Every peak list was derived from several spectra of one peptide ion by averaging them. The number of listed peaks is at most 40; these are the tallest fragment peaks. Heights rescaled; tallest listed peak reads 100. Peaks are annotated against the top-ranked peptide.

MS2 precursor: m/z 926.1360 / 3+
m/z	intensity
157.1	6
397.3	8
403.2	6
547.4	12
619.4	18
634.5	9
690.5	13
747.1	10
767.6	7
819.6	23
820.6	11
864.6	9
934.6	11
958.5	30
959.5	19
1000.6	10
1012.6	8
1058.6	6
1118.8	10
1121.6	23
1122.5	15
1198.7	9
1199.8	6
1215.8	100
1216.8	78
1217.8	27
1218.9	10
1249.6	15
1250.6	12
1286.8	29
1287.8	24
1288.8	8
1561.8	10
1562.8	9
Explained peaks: y8 = 819.6, y11 +SLV = 1118.8, y12 +P = 1215.8, y13 +A = 1286.8, b4 = 547.4, b8 = 958.5, b9 +Y = 1121.6, b10 +Q = 1249.6, b13 +QLA = 1561.8, y12-NH3 = 1198.7, b15-H2O 2+ = 864.6, y8 iso1 = 820.6, b8 iso1 = 959.5, b9 iso1 = 1122.5, y12-NH3 iso1 = 1199.8, y12 iso1 = 1216.8, b10 iso1 = 1250.6, y13 iso1 = 1287.8, b13 iso1 = 1562.8
Peptide: M[Oxidation]RENAPNEYQQLAPSLVNSSTLLGK, probable
Modified residues: oxidation on M1; Share of listed intensity explained: 74%; Cleavages seen: 8 of 24; Stretches of unproven order: M1-N4, A5-E8, Q11-L12, S15-V17, N18-K25

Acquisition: The sample was sourced from Zea mays. Fragmentation | HCD. Low-resolution MS/MS; allow 0.5 m/z on fragment masses.